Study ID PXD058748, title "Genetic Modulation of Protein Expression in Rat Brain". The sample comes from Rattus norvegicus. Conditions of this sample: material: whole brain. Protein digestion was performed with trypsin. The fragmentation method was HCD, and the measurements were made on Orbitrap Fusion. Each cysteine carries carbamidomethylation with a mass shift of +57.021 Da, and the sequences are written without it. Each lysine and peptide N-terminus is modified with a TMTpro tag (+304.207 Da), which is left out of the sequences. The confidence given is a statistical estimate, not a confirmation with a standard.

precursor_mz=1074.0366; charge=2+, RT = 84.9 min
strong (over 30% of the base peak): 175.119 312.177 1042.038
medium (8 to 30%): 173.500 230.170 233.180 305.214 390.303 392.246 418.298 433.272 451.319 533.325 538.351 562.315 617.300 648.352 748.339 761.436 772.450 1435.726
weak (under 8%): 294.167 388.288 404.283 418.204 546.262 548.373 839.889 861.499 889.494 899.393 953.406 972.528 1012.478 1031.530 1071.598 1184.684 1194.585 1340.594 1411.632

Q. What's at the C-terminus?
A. R (arginine).

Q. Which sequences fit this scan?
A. IDDLQM(+15.99)VLNQTEDHR (99%)

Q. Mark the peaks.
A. 175.119 [y1], 294.167 [y2-H2O], 305.214 [whole tag], 312.177 [y2], 390.303 [a1], 418.298 [b1], 533.325 [b2], 648.352 [b3], 761.436 [b4], 861.499 [a5], 889.494 [b5], 899.393 [y7], 972.528 [b6-CH4SO], 1012.478 [y8], 1042.038 [precursor-CH4SO(2+)], 1071.598 [b7-CH4SO], 1184.684 [b8-CH4SO], 1194.585 [y10-CH4SO], 1435.726 [y12-CH4SO]

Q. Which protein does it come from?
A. V-type proton ATPase 116 kDa subunit a 1 (Atp6v0a1, P25286), residues 265 to 279.